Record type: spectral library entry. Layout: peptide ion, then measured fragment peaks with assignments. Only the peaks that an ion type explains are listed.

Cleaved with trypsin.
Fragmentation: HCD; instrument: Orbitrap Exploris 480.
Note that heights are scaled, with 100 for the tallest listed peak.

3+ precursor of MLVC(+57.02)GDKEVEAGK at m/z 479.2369
129.102;100 <y1-H2O+>
130.086;20 <y1-NH3+>
133.043;8 <imm(C(cam))>
147.113;55 <y1+>
186.125;5 <y2-H2O+>
187.108;6 <y2-NH3+>
204.134;18 <y2+>
217.137;48 <a2+>
245.131;9 <b2+>
258.109;5 <int EAG>
258.145;12 <y3-NH3+>
275.172;12 <y3+>
333.085;5 <int C(+57.02)GD>
386.206;5 <y4-H2O+>
404.213;6 <y4+>
503.283;11 <y5+>
546.753;26 <y10++>
596.286;14 <y11++>
632.328;7 <y6+>
652.825;6 <y12++>
932.461;14 <y9+>
1092.496;10 <y10+>
Chance of being right: 99%

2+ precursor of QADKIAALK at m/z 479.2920
129.102;100 <y1-H2O+>
130.086;34 <y1-NH3+>
147.112;63 <y1+>
172.107;6 <a2+>
183.077;4 <b2-NH3+>
200.103;10 <b2+>
242.186;4 <y2-H2O+>
256.166;3 <int IAA>
260.197;17 <y2+>
297.119;3 <b3-H2O+>
331.232;4 <y3+>
402.271;9 <y4+>
425.216;3 <b4-H2O+>
426.199;4 <b4-NH3+>
470.285;24 <precursor-H2O++>
470.778;32 <precursor-NH3++>
515.355;6 <y5+>
539.286;5 <b5-NH3+>
610.324;7 <b6-NH3+>
680.367;6 <b7-H2O+>
681.359;8 <b7-NH3+>
758.482;7 <y7+>
793.457;4 <b8-H2O+>
794.443;3 <b8-NH3+>
829.507;4 <y8+>
Chance of being right: 99%

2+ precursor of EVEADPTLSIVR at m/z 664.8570
158.092;8 <y1-NH3+>
175.118;26 <y1+>
201.122;66 <a2+>
211.106;21 <b2-H2O+>
229.117;24 <b2+>
298.101;9 <int EAD-H2O>
316.113;8 <int EAD>
340.147;17 <b3-H2O+>
358.159;7 <b3+>
393.246;7 <y7++>
587.387;7 <y5+>
785.483;100 <y7+>
900.510;20 <y8+>
1100.587;25 <y10+>
Chance of being right: 99%

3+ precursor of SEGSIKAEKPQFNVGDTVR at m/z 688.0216
120.080;95 <imm(F)>
175.118;100 <y1+>
189.086;74 <a2+>
217.081;72 <b2+>
274.102;29 <b3+>
343.119;27 <b4-H2O+>
361.132;26 <b4+>
375.235;37 <y3+>
547.283;59 <y5+>
566.789;42 <y10++>
615.998;24 <y17+++>
646.348;31 <y6+>
730.873;32 <y13++>
731.378;37 <y13++ iso1>
760.390;46 <y7+>
794.921;51 <y14++>
802.389;26 <b8+>
907.456;66 <y8+>
1132.566;98 <y10+>
Chance of being right: 99%